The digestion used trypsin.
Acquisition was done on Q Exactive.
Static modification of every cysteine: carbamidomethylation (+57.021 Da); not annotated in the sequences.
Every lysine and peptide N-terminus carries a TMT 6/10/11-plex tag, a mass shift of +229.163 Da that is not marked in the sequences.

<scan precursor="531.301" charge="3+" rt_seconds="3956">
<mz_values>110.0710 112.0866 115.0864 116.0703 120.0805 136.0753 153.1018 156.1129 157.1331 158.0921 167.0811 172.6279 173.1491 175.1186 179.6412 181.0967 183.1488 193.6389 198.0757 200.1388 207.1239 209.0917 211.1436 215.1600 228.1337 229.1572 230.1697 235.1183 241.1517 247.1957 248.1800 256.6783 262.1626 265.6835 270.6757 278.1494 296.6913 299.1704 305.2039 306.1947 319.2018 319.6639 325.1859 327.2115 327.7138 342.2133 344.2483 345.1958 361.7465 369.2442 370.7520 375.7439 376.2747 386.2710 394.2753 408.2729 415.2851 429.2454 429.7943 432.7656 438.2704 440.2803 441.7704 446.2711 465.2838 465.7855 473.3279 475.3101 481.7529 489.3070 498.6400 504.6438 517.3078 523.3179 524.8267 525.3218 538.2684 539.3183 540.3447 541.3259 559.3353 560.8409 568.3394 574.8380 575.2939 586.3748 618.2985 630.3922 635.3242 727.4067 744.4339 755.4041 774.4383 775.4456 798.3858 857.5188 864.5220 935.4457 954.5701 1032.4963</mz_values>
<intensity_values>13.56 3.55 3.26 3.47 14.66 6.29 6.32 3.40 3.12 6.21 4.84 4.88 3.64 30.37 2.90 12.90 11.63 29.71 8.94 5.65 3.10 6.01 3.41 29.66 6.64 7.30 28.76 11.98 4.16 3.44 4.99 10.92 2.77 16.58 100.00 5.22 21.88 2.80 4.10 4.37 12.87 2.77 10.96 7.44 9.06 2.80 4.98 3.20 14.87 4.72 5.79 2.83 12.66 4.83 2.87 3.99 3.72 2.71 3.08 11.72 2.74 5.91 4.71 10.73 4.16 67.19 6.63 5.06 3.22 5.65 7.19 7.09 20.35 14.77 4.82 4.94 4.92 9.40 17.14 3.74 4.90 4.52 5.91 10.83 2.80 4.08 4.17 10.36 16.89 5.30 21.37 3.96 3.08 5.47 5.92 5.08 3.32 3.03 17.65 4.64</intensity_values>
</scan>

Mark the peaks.
175.1186 y(1) +R; 446.2711 y(4) +SAI; 517.3078 y(5) +A; 630.3922 y(6) +L; 744.4339 y(7) +N; 857.5188 y(8) +I; 954.5701 y(9) +P; 386.2710 b(1) +R; 193.6389 b(1)²⁺; 229.1572 b(2)²⁺ +A; 319.6639 b(3)²⁺ +T[Phospho]; 481.7529 b(6)²⁺ +PIN; 158.0921 y(1)-NH3; 342.2133 y(3)-NH3; 429.2454 y(4)-NH3; 727.4067 y(7)-NH3; 440.2803 b(2)-NH3; 540.3447 b(3)-H3PO4; 270.6757 b(3)-H3PO4²⁺; 319.2018 b(4)-H3PO4²⁺; 375.7439 b(5)-H3PO4²⁺; 864.5220 b(6)-H3PO4; 432.7656 b(6)-H3PO4²⁺; 489.3070 b(7)-H3PO4²⁺; 524.8267 b(8)-H3PO4²⁺; 568.3394 b(9)-H3PO4²⁺; 498.6400 parent-H3PO4³⁺; 299.1704 internal-NLA; 325.1859 internal-PIN; 438.2704 internal-PINL; 112.0866 R-NH3 immonium; 230.1697 intact tag

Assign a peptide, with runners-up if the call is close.
RAT[Phospho]PINLASAIR [very high]